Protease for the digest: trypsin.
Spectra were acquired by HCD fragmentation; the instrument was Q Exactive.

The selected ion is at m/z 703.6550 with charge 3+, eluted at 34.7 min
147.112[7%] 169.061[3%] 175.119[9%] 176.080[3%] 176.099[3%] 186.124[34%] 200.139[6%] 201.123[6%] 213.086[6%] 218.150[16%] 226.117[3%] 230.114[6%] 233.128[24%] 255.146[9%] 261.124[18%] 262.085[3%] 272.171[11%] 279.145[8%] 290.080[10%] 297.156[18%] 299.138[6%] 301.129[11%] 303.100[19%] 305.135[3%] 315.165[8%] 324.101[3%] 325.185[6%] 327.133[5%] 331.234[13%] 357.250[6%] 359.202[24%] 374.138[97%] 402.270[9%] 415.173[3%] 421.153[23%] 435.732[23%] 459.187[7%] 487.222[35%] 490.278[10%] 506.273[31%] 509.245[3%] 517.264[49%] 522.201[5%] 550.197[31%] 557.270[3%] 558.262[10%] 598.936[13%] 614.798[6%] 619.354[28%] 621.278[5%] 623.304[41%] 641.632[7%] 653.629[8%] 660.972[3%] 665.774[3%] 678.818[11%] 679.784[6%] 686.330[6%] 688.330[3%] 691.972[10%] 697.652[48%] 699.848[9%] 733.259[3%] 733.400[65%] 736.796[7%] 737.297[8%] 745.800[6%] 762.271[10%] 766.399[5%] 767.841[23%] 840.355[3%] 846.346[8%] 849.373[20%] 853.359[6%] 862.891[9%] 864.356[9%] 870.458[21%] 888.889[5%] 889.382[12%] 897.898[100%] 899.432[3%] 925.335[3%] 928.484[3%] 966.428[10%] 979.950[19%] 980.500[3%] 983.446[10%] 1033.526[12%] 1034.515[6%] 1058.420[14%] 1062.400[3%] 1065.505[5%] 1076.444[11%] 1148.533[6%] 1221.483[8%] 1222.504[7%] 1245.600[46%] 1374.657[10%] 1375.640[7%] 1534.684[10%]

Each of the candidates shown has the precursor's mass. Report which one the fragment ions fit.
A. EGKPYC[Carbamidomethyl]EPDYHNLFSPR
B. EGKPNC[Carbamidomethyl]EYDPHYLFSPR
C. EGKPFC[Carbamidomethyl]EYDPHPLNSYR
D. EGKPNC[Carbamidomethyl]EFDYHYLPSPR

Pick A, EGKPYC[Carbamidomethyl]EPDYHNLFSPR.

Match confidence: almost certain, 99%
What each peak is:
ion	m/z
b2-H2O+	169.06
y1+	175.12
internal-GK	186.12
internal-PD	213.09
internal-PY-CO	233.13
y2-NH3+	255.15
internal-PY	261.12
internal-C[Carbamidomethyl]E-CO	262.09
y2+	272.17
internal-C[Carbamidomethyl]E	290.08
b3-H2O+	297.16
internal-YH	301.13
b3+	315.17
internal-YC[Carbamidomethyl]	324.10
y3+	359.20
internal-YHN	415.17
internal-PYC[Carbamidomethyl]	421.15
y7++	435.73
y4+	506.27
y8++	517.26
internal-PYC[Carbamidomethyl]E	550.20
b5-H2O+	557.27
b5-NH3+	558.26
y14+++	598.94
y5+	619.35
y10++	623.30
y15+++	641.63
y11-H2O++	678.82
b11-H2O++	679.78
parent-H2O+++	697.65
y6+	733.40
b12-H2O++	736.80
b12-NH3++	737.30
b12++	745.80
internal-PYC[Carbamidomethyl]EPD	762.27
y12++	767.84
b7-H2O+	846.35
y13++	849.37
b7+	864.36
y7+	870.46
y14-H2O++	888.89
y14-NH3++	889.38
y14++	897.90
y8+	1033.53
b9-H2O+	1058.42
b9+	1076.44
b10-H2O+	1221.48
y10+	1245.60
y12+	1534.68